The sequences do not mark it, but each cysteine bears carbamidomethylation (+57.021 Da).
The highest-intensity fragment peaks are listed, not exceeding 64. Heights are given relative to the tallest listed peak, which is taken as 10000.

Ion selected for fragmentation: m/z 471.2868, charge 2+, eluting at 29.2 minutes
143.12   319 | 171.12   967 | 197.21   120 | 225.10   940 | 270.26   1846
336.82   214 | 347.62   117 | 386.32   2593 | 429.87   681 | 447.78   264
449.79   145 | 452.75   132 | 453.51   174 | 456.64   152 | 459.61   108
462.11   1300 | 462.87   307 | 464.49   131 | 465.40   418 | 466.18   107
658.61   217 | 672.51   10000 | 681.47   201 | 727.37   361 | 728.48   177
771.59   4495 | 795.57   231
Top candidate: AVVPESVLK (0.70)
Observed mass: 940.559 Da
Matched peaks: y6 (672.51); y6^2+ (336.82); y7 (771.59); y7^2+ (386.32); b2 (171.12); b3 (270.26); b8 (795.57); a2 (143.12); precursor-18^2+ (462.11)

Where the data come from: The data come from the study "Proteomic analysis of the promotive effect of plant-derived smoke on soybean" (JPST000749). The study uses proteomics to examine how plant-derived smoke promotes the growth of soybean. Conditions of this sample: organism: Glycine max (soybean). Enzyme used for proteolysis: trypsin. MS/MS acquired on LTQ Orbitrap. The fragment scans are low resolution (about ±0.5 m/z).